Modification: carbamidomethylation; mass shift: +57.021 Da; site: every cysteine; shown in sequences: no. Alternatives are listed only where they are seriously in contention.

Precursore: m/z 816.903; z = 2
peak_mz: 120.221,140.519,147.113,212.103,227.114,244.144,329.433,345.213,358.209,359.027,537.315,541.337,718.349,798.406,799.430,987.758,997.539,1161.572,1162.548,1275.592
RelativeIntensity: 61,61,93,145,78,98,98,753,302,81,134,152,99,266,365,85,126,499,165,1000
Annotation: 147.113 = y(1), 212.103 = int NP, 227.114 = b(2)-NH3, 244.144 = b(2), 358.209 = y(3), 537.315 = b(5)-H2O, 798.406 = b(8), 1161.572 = b(11), 1275.592 = b(12)
Plausible peptides:
  SRPTIGADTFDNPNK (confidence 0.90)
Mods: none
Monoisotopic mass: 1631.7903 Da
Share of listed intensity explained: 56%
Backbone bonds with an ion: 5 of 14
Observed mass: 1631.791 Da
Residues whose order the peaks leave open: S1-R2, P3-D8, T9-D11, P13-N14

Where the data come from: Species listed for the study: Spodoptera frugiperda and Trichoplusia ni. Sample conditions: strain: High Five; material: cells; extract: tryptic peptides, high pH reversed-phase prefractionated; method: MaxQuant Andromeda peak list, HCD FTMS. Enzymatic digestion was performed using trypsin. These are deconvoluted peaks, so an ion of higher charge, the precursor included, can appear at its 1+ m/z.